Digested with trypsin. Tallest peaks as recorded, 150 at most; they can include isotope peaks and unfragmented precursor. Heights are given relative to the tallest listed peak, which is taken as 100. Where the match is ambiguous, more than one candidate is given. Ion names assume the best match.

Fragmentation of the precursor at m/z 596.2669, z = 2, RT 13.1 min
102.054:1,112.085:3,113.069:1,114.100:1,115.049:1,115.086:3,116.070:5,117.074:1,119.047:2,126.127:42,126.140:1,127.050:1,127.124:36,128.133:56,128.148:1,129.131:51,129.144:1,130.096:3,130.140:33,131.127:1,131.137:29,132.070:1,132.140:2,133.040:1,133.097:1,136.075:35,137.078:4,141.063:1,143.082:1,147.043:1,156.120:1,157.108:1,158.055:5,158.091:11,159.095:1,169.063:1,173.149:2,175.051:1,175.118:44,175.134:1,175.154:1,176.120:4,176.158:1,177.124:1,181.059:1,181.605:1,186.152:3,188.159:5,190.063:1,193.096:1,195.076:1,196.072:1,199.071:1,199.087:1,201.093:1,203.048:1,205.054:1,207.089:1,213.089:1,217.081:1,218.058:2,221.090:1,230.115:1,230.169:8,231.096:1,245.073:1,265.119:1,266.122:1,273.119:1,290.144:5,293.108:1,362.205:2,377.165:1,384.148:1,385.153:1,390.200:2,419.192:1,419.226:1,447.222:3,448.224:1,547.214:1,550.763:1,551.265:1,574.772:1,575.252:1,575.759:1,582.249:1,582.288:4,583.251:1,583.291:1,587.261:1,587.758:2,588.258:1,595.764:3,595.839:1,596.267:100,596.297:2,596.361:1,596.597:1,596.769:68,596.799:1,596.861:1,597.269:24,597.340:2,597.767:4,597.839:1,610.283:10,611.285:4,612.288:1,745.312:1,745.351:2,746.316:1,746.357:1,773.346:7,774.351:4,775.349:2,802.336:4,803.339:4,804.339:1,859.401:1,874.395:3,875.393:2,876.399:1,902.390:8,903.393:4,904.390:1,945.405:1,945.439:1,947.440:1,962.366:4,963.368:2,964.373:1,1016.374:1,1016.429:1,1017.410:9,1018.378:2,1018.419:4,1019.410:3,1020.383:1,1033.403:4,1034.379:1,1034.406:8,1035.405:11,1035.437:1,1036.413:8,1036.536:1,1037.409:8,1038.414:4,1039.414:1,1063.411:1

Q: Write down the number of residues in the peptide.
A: A total of 7 residues.

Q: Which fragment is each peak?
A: 175.118 y1 +R, 290.144 y2 +D, 419.192 y3 +E, 582.249 y4 +Y, 745.312 y5 +Y, 802.336 y6 +G, 390.200 b1 +(tmt)-C(cam), 447.222 b2 +G, 610.283 b3 +Y, 773.346 b4 +Y, 902.390 b5 +E, 1017.410 b6 +D, 157.108 y1-H2O, 158.091 y1-NH3, 273.119 y2-NH3, 362.205 a1, 419.226 a2, 582.288 a3, 745.351 a4, 874.395 a5, 587.261 prec-H2O++, 587.758 prec-NH3++, 596.267 prec++, 193.096 internal GY-CO, 221.090 internal GY, 102.054 immonium E, 112.085 immonium R-NH3, 136.075 immonium Y, 230.169 whole tag, 126.127 tag reporter, 127.124 tag reporter, 128.133 tag reporter, 129.131 tag reporter, 129.144 tag reporter, 130.140 tag reporter, 131.137 tag reporter, 132.140 tag reporter iso1, 137.078 immonium Y iso1, 159.095 y1-NH3 iso1, 176.120 y1 iso1, 177.124 y1 iso2, 448.224 b2 iso1, 583.251 y4 iso1, 583.291 a3 iso1, 588.258 prec-NH3++ iso1, 611.285 b3 iso1, 612.288 b3 iso2, 746.316 y5 iso1, 746.357 a4 iso1, 774.351 b4 iso1, 775.349 b4 iso2, 803.339 y6 iso1, 804.339 y6 iso2, 875.393 a5 iso1, 876.399 a5 iso2, 903.393 b5 iso1, 904.390 b5 iso2, 1018.419 b6 iso1

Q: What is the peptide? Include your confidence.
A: (tmt)-C(cam)GYYEDR
ID confidence: confident, 99%